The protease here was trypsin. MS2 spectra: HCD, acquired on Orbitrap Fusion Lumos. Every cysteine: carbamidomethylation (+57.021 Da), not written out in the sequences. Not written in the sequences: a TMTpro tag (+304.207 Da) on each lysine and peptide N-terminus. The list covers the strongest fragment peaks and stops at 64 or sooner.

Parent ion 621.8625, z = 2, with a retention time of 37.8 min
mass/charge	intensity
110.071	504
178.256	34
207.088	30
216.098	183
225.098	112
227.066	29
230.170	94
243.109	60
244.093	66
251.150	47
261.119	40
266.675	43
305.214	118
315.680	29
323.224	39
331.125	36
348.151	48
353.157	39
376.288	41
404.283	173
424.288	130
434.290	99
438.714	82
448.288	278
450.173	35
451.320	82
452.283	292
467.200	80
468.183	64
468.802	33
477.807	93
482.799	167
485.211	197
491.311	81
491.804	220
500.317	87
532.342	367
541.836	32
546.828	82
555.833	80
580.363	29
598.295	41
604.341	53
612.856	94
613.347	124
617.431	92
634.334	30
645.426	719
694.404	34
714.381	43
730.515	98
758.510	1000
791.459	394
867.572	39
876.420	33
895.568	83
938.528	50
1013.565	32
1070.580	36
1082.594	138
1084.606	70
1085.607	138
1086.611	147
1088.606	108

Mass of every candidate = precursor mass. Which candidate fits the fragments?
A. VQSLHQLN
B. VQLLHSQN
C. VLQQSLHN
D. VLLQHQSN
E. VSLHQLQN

(B)
The matched b and y ions number 3 for A, 13 for B, 4 for C, 8 for D and 5 for E.

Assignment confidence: almost certain, 99%
Assigned peaks: y2 261.12, y3 348.15, y4 485.21, y4 2+ 243.11, y5 598.30, b1 404.28, b2 532.34, b3 645.43, b4 758.51, b5 895.57, b5 2+ 448.29, b6 2+ 491.80, b7 2+ 555.83, y2-NH3 244.09, y3-NH3 331.13, y4-H2O 467.20, y4-NH3 468.18, b6-H2O 2+ 482.80, b7-H2O 2+ 546.83, a1 376.29, a3 617.43, a4 730.52, a5 867.57, p-H2O 2+ 612.86, p-NH3 2+ 613.35, HS-H2O internal 207.09, SQ internal 216.10, HS internal 225.10, LH internal 251.15, HSQ internal 353.16, immonium H 110.07, tag ion 305.21